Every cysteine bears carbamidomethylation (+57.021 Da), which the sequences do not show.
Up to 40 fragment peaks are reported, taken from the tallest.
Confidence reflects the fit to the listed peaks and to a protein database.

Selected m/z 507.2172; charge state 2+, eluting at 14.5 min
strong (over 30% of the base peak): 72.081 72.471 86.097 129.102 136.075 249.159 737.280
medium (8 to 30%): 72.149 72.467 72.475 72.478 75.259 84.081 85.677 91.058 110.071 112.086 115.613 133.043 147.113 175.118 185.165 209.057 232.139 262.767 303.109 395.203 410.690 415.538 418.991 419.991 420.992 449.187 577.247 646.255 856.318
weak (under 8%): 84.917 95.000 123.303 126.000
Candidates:
* YLCQGCGR [0.99]
Mods: only the fixed ones; Monoisotopic mass: 1012.4219 Da; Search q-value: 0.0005; Organism: Nitrospira moscoviensis; Precursor neutral mass: 1012.420 Da
Ions assigned: 86.097 = imm L/I, 112.086 = imm R-NH3, 133.043 = imm C(cam), 136.075 = imm Y, 175.118 = y1, 232.139 = y2, 249.159 = a2, 449.187 = y4, 577.247 = y5, 737.280 = y6

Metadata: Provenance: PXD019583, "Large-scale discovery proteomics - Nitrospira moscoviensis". Sample from Nitrospira moscoviensis. Experimental condition: run type: fraction series; strain: M-1; genome: NZ_CP011801.1; material: cells; medium: NOB mineral salts medium with nitrite; setting: membrane bioreactor, steady state; extract: soluble protein fraction, high pH reversed-phase fractionated; fraction: high pH fraction 3. Digest: trypsin. Acquisition instrument: Q Exactive.